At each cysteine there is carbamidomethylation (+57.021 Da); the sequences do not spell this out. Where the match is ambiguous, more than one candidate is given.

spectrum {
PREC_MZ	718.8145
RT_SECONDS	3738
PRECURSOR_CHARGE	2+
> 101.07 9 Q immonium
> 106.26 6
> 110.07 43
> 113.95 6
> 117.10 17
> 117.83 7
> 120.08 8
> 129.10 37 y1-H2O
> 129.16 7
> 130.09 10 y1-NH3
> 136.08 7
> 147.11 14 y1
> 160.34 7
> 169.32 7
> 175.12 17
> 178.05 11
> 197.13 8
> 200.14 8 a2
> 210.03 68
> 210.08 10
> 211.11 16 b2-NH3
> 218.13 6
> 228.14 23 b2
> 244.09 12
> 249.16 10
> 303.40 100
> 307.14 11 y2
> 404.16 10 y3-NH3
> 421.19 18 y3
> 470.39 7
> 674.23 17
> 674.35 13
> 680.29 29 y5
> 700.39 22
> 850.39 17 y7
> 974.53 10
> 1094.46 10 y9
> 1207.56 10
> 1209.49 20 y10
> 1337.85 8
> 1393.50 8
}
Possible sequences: {"VQDDEGICVNCK": 0.99}
Modifications: only the fixed ones
Precursor mass error: +5.1 ppm
Share of listed intensity explained: 34%
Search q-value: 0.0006
Termini: one end was not made by the enzyme
Residues the ladder does not order: V1-Q2, D4-E5, G6-I7, C8-V9

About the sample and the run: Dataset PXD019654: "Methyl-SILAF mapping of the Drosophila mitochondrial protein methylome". Sampled organism(s): Drosophila melanogaster. The peptides result from digestion with trypsin. Fragment ions were generated by HCD.